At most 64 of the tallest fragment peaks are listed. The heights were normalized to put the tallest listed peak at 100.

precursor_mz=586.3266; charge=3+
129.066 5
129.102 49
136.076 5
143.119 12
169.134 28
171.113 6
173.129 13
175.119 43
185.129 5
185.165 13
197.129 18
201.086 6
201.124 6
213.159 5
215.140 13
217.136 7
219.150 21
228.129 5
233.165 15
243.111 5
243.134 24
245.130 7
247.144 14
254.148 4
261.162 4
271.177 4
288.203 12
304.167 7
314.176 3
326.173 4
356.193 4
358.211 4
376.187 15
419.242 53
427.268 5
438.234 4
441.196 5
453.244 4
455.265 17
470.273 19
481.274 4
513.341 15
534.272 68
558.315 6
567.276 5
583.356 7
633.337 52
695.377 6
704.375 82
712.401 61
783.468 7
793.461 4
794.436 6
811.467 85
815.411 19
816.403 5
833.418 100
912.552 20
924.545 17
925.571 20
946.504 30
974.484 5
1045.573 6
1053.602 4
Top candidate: KVGNALEVIEAVDMLR
Est. probability: 99%
Modified residues: none
Elemental formula: C76H133N21O24S
Precursor mass error: +1.5 ppm
Explained intensity: 71%
Backbone bonds with an ion: 11 of 15
From protein: thymidine phosphorylase (pdp, Q1D0H5)
Position in protein: 246-261
Protein's organism: Myxococcus xanthus
Residues the ladder does not order: K1-A5
Peak labels: 143.119 -> internal AV-28, 171.113 -> internal AV, 175.119 -> y1, 185.129 -> internal AL, 185.165 -> internal VI-28, 201.086 -> internal EA, 213.159 -> internal VI, 215.140 -> internal LE-28, 217.136 -> internal ML-28, 243.111 -> internal GNA, 243.134 -> internal LE, 245.130 -> internal ML, 271.177 -> y2-17, 288.203 -> y2, 356.193 -> internal GNAL, 419.242 -> y3, 453.244 -> b5-17, 470.273 -> b5, 534.272 -> y4, 583.356 -> b6, 633.337 -> y5, 695.377 -> b7-17, 704.375 -> y6, 712.401 -> b7, 783.468 -> a8, 793.461 -> b8-18, 794.436 -> b8-17, 811.467 -> b8, 815.411 -> y7-18, 833.418 -> y7, 924.545 -> b9, 946.504 -> y8, 1045.573 -> y9, 1053.602 -> b10

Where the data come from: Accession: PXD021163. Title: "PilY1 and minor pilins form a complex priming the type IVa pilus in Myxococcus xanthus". Sample from Myxococcus xanthus DK 1622. Conditions of this sample: strain: DK1622 derivative. The enzyme used for digestion was trypsin. Instrument for these spectra: Q Exactive.